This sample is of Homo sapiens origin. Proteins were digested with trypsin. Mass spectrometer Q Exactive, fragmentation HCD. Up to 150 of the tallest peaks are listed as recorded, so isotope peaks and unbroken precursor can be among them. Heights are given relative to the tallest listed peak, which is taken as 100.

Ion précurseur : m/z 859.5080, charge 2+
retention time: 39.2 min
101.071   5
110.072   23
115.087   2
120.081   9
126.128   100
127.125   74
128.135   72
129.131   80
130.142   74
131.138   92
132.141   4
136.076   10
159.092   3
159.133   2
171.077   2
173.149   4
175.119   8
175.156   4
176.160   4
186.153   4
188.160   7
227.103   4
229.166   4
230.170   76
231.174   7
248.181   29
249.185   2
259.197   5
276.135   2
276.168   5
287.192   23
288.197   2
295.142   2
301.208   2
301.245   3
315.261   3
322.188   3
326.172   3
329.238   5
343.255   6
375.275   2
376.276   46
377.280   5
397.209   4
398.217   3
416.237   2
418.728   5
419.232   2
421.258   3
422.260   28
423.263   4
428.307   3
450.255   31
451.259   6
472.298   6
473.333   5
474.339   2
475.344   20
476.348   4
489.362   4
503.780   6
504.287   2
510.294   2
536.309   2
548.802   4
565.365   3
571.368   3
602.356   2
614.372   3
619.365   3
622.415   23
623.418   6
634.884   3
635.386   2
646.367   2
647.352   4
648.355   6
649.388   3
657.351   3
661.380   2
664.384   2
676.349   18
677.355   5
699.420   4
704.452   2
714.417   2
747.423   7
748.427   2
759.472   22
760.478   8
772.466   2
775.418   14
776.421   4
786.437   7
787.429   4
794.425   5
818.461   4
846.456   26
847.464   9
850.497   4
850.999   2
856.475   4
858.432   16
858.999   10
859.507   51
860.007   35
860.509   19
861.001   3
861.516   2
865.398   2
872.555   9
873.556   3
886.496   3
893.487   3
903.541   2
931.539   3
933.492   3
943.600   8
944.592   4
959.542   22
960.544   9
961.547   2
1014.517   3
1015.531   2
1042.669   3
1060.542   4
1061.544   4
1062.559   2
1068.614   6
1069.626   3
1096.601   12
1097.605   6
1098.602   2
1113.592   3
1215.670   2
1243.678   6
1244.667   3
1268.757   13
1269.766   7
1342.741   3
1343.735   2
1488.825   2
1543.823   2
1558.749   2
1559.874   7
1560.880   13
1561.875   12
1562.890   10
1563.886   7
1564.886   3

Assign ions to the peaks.
376.276 y1+ +K(+229.16), 475.344 y2+ +V, 622.415 y3+ +F, 759.472 y4+ +H, 872.555 y5+ +L, 943.600 y6+ +A, 472.298 y6++, 1042.669 y7+ +V, 1268.757 y9+ +PE, 634.884 y9++, 287.192 b1+ +(+229.16)-G, 450.255 b2+ +Y, 676.349 b4+ +PE, 775.418 b5+ +V, 846.456 b6+ +A, 959.542 b7+ +L, 1096.601 b8+ +H, 548.802 b8++, 1243.678 b9+ +F, 1342.741 b10+ +V, 259.197 a1+, 422.260 a2+, 648.355 a4+, 747.423 a5+, 818.461 a6+, 1215.670 a9+, 850.497 precursor-H2O++, 859.507 precursor++, 227.103 int PE, 322.188 int ALH, 326.172 int PEV, 397.209 int PEVA, 398.217 int LHF, 421.258 int VALH, 510.294 int PEVAL, 647.352 int PEVALH, 110.072 imm. H, 120.081 imm. F, 136.076 imm. Y, 230.170 whole tag, 126.128 reporter, 127.125 reporter, 128.135 reporter, 129.131 reporter, 130.142 reporter, 131.138 reporter, 132.141 reporter isotope, 231.174 whole tag isotope, 288.197 b1+ isotope, 377.280 y1+ isotope, 423.263 a2+ isotope, 451.259 b2+ isotope, 476.348 y2+ isotope, 623.418 y3+ isotope, 635.386 y9++ isotope, 677.355 b4+ isotope, 748.427 a5+ isotope, 760.478 y4+ isotope, 776.421 b5+ isotope, 847.464 b6+ isotope, 850.999 precursor-H2O++ isotope, 860.007 precursor++ isotope, 860.509 precursor++ 2nd isotope, 873.556 y5+ isotope, 960.544 b7+ isotope, 961.547 b7+ 2nd isotope, 1097.605 b8+ isotope, 1098.602 b8+ 2nd isotope, 1269.766 y9+ isotope, 1343.735 b10+ isotope

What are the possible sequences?
(+229.16)-GYPEVALHFVK(+229.16) - almost certain

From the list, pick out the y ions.
y1, y2, y3, y4, y5, y6, y7 and y9.

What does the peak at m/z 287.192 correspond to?
m/z 287.192 is labelled b1+, which refers to the first residue (G), charge 1+.

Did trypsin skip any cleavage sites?
The peptide contains none.